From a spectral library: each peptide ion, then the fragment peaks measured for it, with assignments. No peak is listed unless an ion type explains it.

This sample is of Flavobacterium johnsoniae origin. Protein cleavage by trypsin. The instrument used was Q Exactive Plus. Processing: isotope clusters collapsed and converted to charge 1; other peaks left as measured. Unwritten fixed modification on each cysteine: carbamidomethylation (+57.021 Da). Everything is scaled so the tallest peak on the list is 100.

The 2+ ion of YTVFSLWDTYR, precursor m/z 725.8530
120.08 59 imm. F
136.08 73 imm. Y
175.12 18 y1
237.12 18 a2
247.11 28 b2-18
346.18 27 b3-18
439.24 12 y3
740.33 17 y5
853.42 23 y6
940.45 29 y7
1087.51 100 y8
1186.58 54 y9
Confidence: 0.99

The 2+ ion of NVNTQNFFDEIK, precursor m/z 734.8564
120.08 24 imm. F
129.10 24 y1-18
130.09 17 y1-17
147.11 26 y1
186.12 100 a2
214.12 35 b2
215.14 13 int EI-28
216.10 9 int NT
243.13 8 int EI
260.20 15 y2
328.16 6 b3
389.24 6 y3
504.27 16 y4
619.79 5 y10-17^2
651.33 20 y5
798.40 13 y6
912.44 36 y7
1023.47 6 y8-17
1141.55 14 y9
1238.57 19 y10-17
1255.60 36 y10
Confidence: 0.99

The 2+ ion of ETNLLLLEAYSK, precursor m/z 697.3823
129.10 16 y1-18
136.08 22 imm. Y
147.11 16 y1
213.09 22 b2-18
227.17 33 int LL
234.14 14 y2
243.13 15 int LE
327.13 73 b3-18
345.14 42 b3
440.21 31 b4-18
468.24 19 y4
597.28 29 y5
710.37 37 y6
823.45 100 y7
936.53 89 y8
Confidence: 0.99